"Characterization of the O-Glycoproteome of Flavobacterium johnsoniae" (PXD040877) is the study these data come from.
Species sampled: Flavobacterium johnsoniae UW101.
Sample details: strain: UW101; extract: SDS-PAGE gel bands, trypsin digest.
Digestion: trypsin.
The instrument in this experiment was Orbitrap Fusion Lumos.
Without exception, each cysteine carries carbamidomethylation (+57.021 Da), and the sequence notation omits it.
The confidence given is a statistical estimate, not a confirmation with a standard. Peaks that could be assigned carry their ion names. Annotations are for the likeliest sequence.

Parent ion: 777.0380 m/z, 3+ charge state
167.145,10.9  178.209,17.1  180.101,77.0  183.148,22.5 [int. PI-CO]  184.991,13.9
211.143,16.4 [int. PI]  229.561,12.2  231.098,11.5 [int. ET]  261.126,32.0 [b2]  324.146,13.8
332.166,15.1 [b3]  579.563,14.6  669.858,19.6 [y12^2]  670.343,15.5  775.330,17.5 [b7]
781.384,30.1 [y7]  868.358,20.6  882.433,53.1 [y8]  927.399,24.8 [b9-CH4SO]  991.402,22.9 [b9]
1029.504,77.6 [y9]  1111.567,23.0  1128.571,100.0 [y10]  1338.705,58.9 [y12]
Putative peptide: IM(ox)AEGQETDPIVFTSNSSMKK
Posterior probability: 0.90
Runners-up: none close
Formula: C98H161N25O36S2 | Calculated mass: 2328.0977 Da | Precursor mass error: -2.4 ppm | Matched intensity: 70% | Cleavages seen: 8 of 20 | From protein: T9SS C-terminal target domain-containing protein (Fjoh_3194, A5FF07) | Residues: 108-128 | Precursor neutral mass: 2328.092 Da | Residues whose order the peaks leave open: I1-M2, E4-E7, T8-D9, P10-I11, S15-K21